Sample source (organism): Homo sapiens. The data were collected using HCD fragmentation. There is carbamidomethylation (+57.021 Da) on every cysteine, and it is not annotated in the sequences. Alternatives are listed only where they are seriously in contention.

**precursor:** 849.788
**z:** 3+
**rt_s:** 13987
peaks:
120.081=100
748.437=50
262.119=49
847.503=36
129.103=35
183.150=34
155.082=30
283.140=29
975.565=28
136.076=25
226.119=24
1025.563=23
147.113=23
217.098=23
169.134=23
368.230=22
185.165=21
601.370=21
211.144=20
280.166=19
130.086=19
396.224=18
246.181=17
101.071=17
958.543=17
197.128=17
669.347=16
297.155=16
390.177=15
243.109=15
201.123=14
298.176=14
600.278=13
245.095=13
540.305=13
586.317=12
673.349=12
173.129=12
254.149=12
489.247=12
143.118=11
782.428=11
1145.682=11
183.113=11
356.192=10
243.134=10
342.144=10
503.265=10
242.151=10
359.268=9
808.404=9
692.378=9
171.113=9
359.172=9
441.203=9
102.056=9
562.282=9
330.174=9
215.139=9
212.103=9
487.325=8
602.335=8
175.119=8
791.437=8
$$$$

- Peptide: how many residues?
  23 residues long.

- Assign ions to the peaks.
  [(147.113, "y1 +K"), (246.181, "y2 +V"), (359.268, "y3 +I"), (487.325, "y4 +Q"), (601.370, "y5 +N"), (748.437, "y6 +F"), (847.503, "y7 +V"), (975.565, "y8 +Q"), (262.119, "b2 +FN"), (359.172, "b3 +P"), (129.103, "y1-H2O"), (130.086, "y1-NH3"), (958.543, "y8-NH3"), (245.095, "b2-NH3"), (342.144, "b3-NH3"), (280.166, "internal PLS-H2O"), (298.176, "internal PLS"), (356.192, "internal NQI"), (390.177, "internal FNQ"), (489.247, "internal QVFN"), (503.265, "internal FNQI"), (540.305, "internal PLSLE"), (669.347, "internal PLSLEE"), (101.071, "Imm-Q"), (102.056, "Imm-E"), (120.081, "Imm-F")]

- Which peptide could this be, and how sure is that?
  FNPLSLEELGSNTGIQVFNQIVK
Probability correct: 99%

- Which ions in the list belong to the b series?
  b2 and b3.

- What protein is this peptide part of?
  Glia-derived nexin (SERPINE2, P07093), residues 22 to 44.

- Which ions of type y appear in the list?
  y1, y2, y3, y4, y5, y6, y7 and y8.

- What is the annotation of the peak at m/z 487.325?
  The peak at m/z 487.325 belongs to y4, i.e. the last 4 residues (QIVK), charge 1+.